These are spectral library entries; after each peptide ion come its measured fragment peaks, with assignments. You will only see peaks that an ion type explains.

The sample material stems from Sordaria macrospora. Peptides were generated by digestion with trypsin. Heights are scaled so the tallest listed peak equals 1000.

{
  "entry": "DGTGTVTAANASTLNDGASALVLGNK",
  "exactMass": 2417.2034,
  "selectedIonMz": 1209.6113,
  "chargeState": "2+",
  "MZ": [201.123, 261.155, 274.102, 313.114, 318.177, 414.161, 431.261, 432.174, 503.245, 513.230, 530.328, 531.240, 614.279, 632.281, 643.419, 675.326, 685.317, 703.323, 714.447, 756.352, 774.361, 801.483, 872.523, 888.405, 929.542, 941.430, 942.423, 959.433, 1029.451, 1044.561, 1141.591, 1158.609, 1271.710, 1372.731, 1442.748, 1459.780, 1530.805, 1644.841, 1698.838, 1715.898, 1769.880, 1786.905, 1870.908, 1887.974, 1987.026],
  "abundance": [29, 104, 25, 38, 597, 358, 1000, 62, 31, 332, 554, 70, 185, 80, 303, 28, 373, 85, 213, 263, 114, 366, 52, 53, 603, 56, 83, 360, 37, 332, 42, 791, 237, 483, 58, 409, 226, 267, 62, 241, 40, 167, 60, 637, 46],
  "ann": ["internal-TV", "y2", "b3", "b4-H2O", "y3", "b5-H2O", "y4", "b5", "a6", "b6-H2O", "y5", "b6", "b7-H2O", "b7", "y6", "a8", "b8-H2O", "b8", "y7", "b9-H2O", "b9", "y8", "y9", "b10", "y10", "b11-H2O", "b11-NH3", "b11", "b12-NH3", "y11", "y12-NH3", "y12", "y13", "y14", "y15-NH3", "y15", "y16", "y17", "y18-NH3", "y18", "y19-NH3", "y19", "b21-H2O", "y20", "y21"]
}
P(correct): 99%

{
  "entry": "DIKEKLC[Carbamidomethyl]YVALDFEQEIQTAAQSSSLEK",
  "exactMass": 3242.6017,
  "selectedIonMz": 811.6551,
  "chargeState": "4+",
  "MZ": [230.115, 235.108, 240.098, 242.149, 243.134, 258.109, 258.143, 263.103, 276.157, 277.119, 300.156, 343.195, 372.187, 389.241, 392.147, 423.169, 476.270, 486.260, 563.304, 610.819, 650.339, 760.383, 761.366, 775.385, 778.397, 831.426, 849.433, 887.454, 918.462, 920.467, 1003.505, 1021.513, 1050.520, 1131.552, 1132.554, 1149.580, 1220.639, 1262.644, 1333.717, 1448.751, 1595.799, 1596.802, 1724.847, 1981.965],
  "abundance": [84, 81, 116, 76, 45, 311, 47, 34, 34, 119, 40, 31, 24, 40, 37, 42, 154, 26, 131, 31, 479, 45, 151, 43, 235, 38, 881, 36, 35, 692, 50, 906, 48, 137, 382, 1000, 57, 84, 164, 542, 177, 223, 125, 423],
  "ann": ["internal-QT", "internal-DF-CO", "internal-EQ-H2O", "internal-IQ", "internal-EI", "internal-EQ", "y2-H2O", "internal-DF", "y2", "internal-FE", "internal-ALD", "internal-IQT", "internal-QTAA", "y3", "internal-DFE", "internal-C[Carbamidomethyl]YV", "y4", "b4", "y5", "b10++", "y6", "y14++", "y7-NH3", "b19+++", "y7", "y8-H2O", "y8", "b7", "b15-NH3++", "y9", "y10-H2O", "y10", "b8", "y11-H2O", "b9-NH3", "b9", "b10", "y12", "b11", "b12", "b13", "b13 13C", "b14", "b16"]
}
P(correct): 99%

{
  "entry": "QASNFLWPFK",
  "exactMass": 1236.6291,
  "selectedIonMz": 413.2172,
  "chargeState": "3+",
  "MZ": [86.094, 87.055, 101.071, 120.081, 129.102, 130.086, 147.113, 159.092, 172.108, 182.093, 184.072, 196.121, 200.103, 202.082, 217.133, 234.124, 245.128, 256.145, 262.118, 269.125, 270.105, 272.175, 273.119, 276.169, 280.647, 284.140, 287.134, 294.180, 300.170, 349.149, 383.167, 384.150, 391.234, 401.177, 420.187, 431.207, 520.250, 530.235, 531.220, 548.245, 559.302, 560.286, 577.312, 643.321, 644.301, 661.329, 690.390],
  "abundance": [912, 31, 51, 675, 124, 108, 235, 917, 25, 38, 15, 31, 70, 137, 338, 19, 187, 63, 18, 47, 18, 24, 41, 42, 27, 82, 24, 358, 63, 61, 196, 140, 1000, 215, 100, 111, 56, 281, 532, 217, 146, 133, 686, 18, 27, 33, 55],
  "ann": ["L/I immonium", "N immonium", "a1", "F immonium", "y1-H2O", "y1-NH3", "y1", "W immonium", "a2", "b2-H2O", "internal-SN-H2O", "y3++", "b2", "internal-SN", "internal-PF-CO", "internal-NF-CO", "internal-PF", "internal-WP-CO", "internal-NF", "b3-H2O", "b3-NH3", "internal-LW-CO", "internal-ASN", "y2-H2O", "y4-NH3++", "internal-WP", "b3", "y2", "internal-LW", "internal-SNF", "b4-H2O", "b4-NH3", "y3", "b4", "internal-ASNF", "internal-WPF", "a5", "b5-H2O", "b5-NH3", "b5", "y4-H2O", "y4-NH3", "y4", "b6-H2O", "b6-NH3", "b6", "y5"]
}
P(correct): 99%